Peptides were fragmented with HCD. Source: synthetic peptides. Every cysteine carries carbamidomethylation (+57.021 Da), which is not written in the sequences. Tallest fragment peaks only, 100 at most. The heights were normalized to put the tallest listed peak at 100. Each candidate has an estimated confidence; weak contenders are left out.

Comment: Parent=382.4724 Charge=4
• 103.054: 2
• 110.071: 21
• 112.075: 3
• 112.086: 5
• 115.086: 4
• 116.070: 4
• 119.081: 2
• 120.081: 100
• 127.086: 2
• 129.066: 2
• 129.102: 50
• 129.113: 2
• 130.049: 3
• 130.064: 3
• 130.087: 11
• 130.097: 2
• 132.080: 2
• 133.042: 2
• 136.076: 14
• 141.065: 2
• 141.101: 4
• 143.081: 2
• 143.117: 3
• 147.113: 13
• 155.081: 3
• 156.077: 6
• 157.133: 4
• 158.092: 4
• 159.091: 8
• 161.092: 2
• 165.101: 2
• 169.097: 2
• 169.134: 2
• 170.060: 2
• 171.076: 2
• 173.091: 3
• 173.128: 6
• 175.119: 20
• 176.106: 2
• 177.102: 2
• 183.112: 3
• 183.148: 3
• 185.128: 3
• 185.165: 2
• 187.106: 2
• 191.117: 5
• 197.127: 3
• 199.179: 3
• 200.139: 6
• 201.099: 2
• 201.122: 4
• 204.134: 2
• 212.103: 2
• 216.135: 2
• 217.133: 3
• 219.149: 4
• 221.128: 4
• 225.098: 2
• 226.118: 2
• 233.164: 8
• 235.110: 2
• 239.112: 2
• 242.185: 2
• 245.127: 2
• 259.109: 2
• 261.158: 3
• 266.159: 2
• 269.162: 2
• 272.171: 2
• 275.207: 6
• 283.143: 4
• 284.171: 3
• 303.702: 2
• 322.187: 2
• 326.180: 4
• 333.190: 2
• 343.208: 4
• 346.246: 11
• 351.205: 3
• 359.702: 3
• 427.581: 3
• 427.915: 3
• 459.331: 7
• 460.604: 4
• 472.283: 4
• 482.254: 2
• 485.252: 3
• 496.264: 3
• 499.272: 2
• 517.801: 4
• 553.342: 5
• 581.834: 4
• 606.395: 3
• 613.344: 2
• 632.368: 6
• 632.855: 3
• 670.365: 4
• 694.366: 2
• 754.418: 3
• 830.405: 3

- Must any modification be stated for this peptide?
  No modifications to list.

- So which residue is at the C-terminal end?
  It is arginine (R).

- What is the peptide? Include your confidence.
  1. FVTQWRRPLPAR 95%

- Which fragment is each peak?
  112.086 [immonium R-NH3], 120.081 [immonium F], 129.113 [immonium R], 158.092 [y1-NH3], 159.091 [immonium W], 175.119 [y1], 219.149 [a2], 326.180 [y3-NH3], 343.208 [y3], 427.581 [y10(3+)], 427.915 [b10(3+)], 460.604 [y11(3+)], 517.801 [y8-NH3(2+)], 553.342 [y5], 581.834 [y9-NH3(2+)], 632.855 [b10-NH3(2+)]

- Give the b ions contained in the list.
  b10.

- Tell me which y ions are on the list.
  y1, y3, y5, y10 and y11.

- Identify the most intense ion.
  The ion immonium F gives the peak at m/z 120.081; it corresponds to the immonium ion of phenylalanine.

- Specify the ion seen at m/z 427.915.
  The peak at m/z 427.915 is the ion b10(3+), which here means the first 10 residues (FVTQWRRPLP), charge 3+.